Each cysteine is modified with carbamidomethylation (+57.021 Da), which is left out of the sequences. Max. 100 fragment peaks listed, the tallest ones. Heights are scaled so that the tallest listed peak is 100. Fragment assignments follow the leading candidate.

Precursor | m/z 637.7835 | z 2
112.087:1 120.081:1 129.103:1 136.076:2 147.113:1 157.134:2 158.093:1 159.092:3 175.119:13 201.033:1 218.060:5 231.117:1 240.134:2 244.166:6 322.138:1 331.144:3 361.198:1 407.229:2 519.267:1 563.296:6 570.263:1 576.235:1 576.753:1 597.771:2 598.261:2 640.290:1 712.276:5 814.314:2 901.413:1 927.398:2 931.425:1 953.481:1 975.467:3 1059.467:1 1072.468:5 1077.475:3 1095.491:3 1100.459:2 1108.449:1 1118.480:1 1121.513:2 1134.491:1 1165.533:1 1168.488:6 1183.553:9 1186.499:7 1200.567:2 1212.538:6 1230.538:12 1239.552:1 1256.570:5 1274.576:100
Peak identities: 175.119 = y1 | 361.198 = y2 | 563.296 = y4 | 218.060 = b2 | 331.144 = b3 | 712.276 = b6 | 1100.459 = b9 | 158.093 = y1-NH3 | 814.314 = y6-NH3 | 927.398 = y7-NH3 | 112.087 = Imm-R-NH3 | 159.092 = Imm-W
Possible peptides: {"GCLLMDTTWR plus a sodium ion in place of a proton (+21.982 Da), site not determined": "good, 90%"}
Precursor neutral mass: 1273.552 Da

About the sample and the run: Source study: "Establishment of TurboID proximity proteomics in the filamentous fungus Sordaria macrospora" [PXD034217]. The sample originates from Sordaria macrospora. Mycelium ground in liquid nitrogen, lysed, SDS-denatured; biotinylated proteins enriched on Strep-Tactin Sepharose, short SDS-PAGE, in-gel trypsin digest, C18 StageTips; nanoLC C18 50 cm, Q Exactive HF, HCD, label-free quantification (MaxQuant). Conditions of this sample: material: mycelium; medium: Sordaria Westergaard's medium with 50 nM biotin and 40 mg/L arginine; time: 4 days growth; treatment: biotin boost 10 µM, 30 min; extract: biotin affinity purification (Strep-Tactin). Digestion: trypsin. Spectrometer: Q Exactive HF. The software merged each recognised isotope cluster into one peak at charge 1.